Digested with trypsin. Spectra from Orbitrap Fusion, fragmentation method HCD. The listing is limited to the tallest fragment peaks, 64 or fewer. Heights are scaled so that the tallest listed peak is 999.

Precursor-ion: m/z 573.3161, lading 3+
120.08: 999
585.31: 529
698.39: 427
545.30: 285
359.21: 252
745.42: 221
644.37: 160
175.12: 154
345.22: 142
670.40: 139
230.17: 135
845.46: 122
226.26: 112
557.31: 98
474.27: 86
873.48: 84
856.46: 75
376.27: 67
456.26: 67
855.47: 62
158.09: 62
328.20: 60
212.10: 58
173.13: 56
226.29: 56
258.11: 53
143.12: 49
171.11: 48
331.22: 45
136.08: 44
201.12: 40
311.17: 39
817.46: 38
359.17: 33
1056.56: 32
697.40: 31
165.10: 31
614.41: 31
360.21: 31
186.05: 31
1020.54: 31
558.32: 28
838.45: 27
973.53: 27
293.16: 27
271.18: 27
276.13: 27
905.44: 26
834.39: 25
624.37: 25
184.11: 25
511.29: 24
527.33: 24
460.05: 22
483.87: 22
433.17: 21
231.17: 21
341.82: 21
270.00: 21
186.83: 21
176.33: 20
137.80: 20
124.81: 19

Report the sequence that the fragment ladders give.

The precursor ion (m/z 573.3161, charge 3+) has a neutral mass of 1716.926 Da.

The y series goes from the C-terminus, and its starting value is water plus a proton (19.018):
y1 175.12: +156.10 = R
y3 345.22: +170.10 = a gap that could be A + V, or G + L/I
y4 474.27: +129.05 = E
y5 545.30: +71.03 = A
y6 644.37: +99.07 = V
y7 745.42: +101.05 = T
y8 873.48: +128.06 = Q
y9 1020.54: +147.06 = F
What remains between the final y ion and the whole peptide (MH+)? 697.39 = a gap, not read here

b ions in order from the N-terminus, measured from a proton (1.007):
b1 359.21: +358.20 = E with the terminal +229.16
b2 456.26: +97.05 = P
b3 585.31: +129.05 = E
b4 698.39: +113.08 = L/I
b5 845.46: +147.07 = F

Sequence with mass gaps: (tmt)-EPELFQTVAE[170.10 Da]R. Any L could be I.

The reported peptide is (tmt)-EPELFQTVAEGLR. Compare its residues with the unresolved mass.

The gap of 170.10 is GL, calculated 170.106.
Whole peptide: calculated 1716.925 Da, measured 1716.926.

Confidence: secure, 99%
What each peak is: y1 = 175.12 | y3 = 345.22 | y4 = 474.27 | y5 = 545.30 | y6 = 644.37 | y7 = 745.42 | y8 = 873.48 | y9 = 1020.54 | b1 = 359.21 | b2 = 456.26 | b3 = 585.31 | b4 = 698.39 | b5 = 845.46 | y1-NH3 = 158.09 | y2-NH3 = 271.18 | y3-NH3 = 328.20 | y8-H2O = 855.47 | y8-NH3 = 856.46 | y10-H2O^2 = 558.32 | b7-H2O = 1056.56 | a1 = 331.22 | a3 = 557.31 | a4 = 670.40 | a5 = 817.46 | int(VA-CO) = 143.12 | int(VA) = 171.11 | int(TV-CO) = 173.13 | int(TV) = 201.12 | int(AEG) = 258.11 | int(FQ) = 276.13 | imm F = 120.08 | cleaved tag = 230.17